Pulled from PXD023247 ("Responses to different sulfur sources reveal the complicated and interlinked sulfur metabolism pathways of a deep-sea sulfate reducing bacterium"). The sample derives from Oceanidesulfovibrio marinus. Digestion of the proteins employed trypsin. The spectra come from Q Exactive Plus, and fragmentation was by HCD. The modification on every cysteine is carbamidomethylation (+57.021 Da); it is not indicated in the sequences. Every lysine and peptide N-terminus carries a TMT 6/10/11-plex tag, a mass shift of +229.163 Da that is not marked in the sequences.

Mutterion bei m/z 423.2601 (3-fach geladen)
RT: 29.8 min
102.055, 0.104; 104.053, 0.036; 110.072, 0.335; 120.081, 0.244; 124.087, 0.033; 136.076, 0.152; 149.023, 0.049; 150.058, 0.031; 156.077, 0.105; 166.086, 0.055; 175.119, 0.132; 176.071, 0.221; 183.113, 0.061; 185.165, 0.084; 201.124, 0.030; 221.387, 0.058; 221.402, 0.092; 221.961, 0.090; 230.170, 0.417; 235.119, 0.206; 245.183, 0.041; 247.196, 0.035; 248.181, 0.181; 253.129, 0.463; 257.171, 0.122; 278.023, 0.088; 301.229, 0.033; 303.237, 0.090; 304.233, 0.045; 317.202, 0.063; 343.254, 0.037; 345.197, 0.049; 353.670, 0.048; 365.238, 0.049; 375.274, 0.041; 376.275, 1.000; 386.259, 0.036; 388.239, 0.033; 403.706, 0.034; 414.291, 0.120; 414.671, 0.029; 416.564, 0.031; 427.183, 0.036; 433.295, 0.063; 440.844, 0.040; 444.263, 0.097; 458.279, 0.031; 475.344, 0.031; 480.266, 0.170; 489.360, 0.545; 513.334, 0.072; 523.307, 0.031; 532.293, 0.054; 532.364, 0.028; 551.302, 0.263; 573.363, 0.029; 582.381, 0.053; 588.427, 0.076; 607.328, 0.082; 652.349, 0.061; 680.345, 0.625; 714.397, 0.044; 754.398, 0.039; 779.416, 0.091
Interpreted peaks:
mz,ion
376.275,y1
680.345,b4
489.360,y2
230.170,intact tag
551.302,b3
480.266,b2
136.076,imm. Y
102.055,imm. E
779.416,b5
588.427,y3
317.202,b1
652.349,a4
245.183,y2^2
523.307,a3
Peptide: SYAEVIK
Confidence in the match: secure, 98%
Formula: C53[13C]8H100N10[15N]2O16
Theoretical neutral mass: 1266.7589 Da
Precursor mass error: -0.4 ppm